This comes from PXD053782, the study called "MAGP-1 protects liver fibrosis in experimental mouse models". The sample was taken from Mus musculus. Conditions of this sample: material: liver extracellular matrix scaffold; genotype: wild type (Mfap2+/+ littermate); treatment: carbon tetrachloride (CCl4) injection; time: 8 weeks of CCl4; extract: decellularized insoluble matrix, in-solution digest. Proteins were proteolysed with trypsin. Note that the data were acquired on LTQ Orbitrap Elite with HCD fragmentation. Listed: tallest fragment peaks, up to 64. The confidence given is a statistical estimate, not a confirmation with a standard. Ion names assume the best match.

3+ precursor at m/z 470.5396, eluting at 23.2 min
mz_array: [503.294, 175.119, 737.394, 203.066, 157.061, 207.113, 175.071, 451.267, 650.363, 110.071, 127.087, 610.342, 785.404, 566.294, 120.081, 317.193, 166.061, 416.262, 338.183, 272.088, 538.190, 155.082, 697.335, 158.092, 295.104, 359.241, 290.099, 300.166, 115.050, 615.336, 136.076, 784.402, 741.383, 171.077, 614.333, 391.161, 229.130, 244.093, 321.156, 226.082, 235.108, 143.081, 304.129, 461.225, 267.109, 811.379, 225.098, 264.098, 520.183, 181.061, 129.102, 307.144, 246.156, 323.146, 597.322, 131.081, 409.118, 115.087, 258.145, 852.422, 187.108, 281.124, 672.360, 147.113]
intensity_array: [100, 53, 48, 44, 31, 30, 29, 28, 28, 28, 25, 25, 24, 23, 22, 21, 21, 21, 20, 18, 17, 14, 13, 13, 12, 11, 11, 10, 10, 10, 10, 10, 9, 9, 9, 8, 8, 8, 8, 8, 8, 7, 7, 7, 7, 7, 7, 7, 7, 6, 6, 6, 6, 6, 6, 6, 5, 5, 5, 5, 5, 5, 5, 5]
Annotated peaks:
mz,ion
175.119,y(1)
359.241,y(3)
610.342,y(6)
741.383,y(7)
166.061,b(1)
295.104,b(2)
538.190,b(5)
158.092,y(1)-NH3
520.183,b(5)-H2O
267.109,a(2)
244.093,int(AGD)
323.146,int(GGHA)
110.071,imm. H
Leading candidate: (fo)-HEAGDMMGGHAIR
Conf.: high
PTMs: formylation on the N-terminus | Precursor mass error: -0.4 ppm | Bonds covered: 7 of 12 | Source protein: Cathepsin B (Ctsb, P10605) | Location: 269-281 | Species: Mus musculus | Measured neutral mass: 1408.597 Da